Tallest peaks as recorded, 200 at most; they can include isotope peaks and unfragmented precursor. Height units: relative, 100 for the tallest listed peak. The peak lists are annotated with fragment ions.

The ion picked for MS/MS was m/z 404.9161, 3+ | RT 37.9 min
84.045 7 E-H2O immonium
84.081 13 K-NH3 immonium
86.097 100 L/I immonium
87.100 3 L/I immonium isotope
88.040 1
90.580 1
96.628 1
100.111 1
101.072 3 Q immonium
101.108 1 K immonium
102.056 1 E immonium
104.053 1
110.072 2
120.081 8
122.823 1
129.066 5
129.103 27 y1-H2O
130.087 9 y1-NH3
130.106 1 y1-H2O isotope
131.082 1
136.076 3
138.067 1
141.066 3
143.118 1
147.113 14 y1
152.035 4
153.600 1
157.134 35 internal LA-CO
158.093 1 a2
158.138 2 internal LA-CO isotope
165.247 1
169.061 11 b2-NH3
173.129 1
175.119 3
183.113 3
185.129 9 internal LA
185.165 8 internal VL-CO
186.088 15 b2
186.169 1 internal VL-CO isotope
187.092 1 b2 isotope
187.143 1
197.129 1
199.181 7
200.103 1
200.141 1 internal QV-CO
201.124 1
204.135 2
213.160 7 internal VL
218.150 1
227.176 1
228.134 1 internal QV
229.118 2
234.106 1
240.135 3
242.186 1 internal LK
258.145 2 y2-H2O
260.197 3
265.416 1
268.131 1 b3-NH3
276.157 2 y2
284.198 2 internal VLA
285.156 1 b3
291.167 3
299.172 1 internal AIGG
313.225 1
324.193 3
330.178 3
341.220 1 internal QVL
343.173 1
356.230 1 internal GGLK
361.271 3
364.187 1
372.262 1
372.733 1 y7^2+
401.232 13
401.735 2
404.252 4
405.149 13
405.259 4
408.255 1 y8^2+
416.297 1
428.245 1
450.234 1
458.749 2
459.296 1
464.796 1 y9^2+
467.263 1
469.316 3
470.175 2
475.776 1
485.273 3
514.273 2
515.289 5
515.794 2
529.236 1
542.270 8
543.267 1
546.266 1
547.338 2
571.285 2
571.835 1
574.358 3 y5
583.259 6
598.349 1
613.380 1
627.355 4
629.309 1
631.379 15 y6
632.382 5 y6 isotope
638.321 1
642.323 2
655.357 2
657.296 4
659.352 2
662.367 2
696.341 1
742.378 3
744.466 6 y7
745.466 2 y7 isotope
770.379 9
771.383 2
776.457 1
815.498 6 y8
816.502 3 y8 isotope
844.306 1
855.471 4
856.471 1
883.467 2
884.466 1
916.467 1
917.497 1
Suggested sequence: GQVLAIGGLKEK, probability 99%
Precursor error: +2.2 ppm; Intensity explained: 61%; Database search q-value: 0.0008; Observed mass: 1211.726 Da

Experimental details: The sample was digested using trypsin. Instrument: Q Exactive, HCD.